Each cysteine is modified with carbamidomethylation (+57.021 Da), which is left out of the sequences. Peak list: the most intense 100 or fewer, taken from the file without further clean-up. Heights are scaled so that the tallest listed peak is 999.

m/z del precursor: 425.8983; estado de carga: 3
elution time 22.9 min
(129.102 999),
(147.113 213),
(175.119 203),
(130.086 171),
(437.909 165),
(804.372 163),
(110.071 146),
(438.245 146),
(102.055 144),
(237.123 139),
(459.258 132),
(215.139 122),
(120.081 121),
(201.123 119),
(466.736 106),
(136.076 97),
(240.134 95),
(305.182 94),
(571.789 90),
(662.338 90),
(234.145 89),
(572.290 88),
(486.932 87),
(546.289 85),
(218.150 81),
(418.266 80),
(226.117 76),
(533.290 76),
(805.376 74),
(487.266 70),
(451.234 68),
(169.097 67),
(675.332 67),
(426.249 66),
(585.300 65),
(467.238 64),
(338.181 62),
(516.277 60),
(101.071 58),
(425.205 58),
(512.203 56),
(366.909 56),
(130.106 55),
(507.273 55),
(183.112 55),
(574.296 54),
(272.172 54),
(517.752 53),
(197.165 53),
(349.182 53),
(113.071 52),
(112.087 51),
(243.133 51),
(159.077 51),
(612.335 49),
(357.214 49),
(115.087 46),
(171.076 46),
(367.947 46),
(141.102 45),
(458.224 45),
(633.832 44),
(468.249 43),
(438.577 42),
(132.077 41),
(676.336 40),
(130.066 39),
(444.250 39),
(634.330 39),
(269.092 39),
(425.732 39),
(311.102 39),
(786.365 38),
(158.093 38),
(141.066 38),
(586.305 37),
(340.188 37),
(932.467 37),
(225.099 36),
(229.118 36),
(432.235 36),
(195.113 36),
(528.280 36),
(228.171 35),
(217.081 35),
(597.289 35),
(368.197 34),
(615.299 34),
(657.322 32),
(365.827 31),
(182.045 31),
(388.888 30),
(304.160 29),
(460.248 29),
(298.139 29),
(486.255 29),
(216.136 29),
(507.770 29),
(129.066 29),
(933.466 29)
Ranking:
* KLDEKEN(deam)LSAK, probability 99%
Modifications: deamidation on N7
Chemical formula: C54H94N14O21
Theoretical neutral mass: 1274.6718 Da
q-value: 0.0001
Protein: SUMO-activating enzyme subunit 2 (UBA2, Q9UBT2)
Protein positions: 613-623
Protein's organism: Homo sapiens
Measured neutral mass: 1274.673 Da
Peak identities:
102.055 Imm-E
129.102 y1-H2O
130.086 y1-NH3
130.106 y1-H2O isotope
147.113 y1
201.123 y2-NH3
218.150 y2
305.182 y3
340.188 b3-NH3
357.214 b3
418.266 y4
451.234 y8-H2O++
468.249 b4-H2O
486.255 b4
517.752 y9++
533.290 y5
574.296 y10++
662.338 y6

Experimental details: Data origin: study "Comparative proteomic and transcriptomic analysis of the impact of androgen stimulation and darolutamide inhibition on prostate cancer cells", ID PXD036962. Sample origin: Homo sapiens. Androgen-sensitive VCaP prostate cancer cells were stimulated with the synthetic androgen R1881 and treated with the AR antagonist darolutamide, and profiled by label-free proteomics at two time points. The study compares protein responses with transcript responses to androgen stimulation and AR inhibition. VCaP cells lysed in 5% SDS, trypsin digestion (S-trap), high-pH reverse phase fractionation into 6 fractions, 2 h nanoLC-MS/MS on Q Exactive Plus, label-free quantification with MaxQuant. The protease here was trypsin. The mass spectrometer used was Q Exactive Plus, with HCD as the fragmentation method.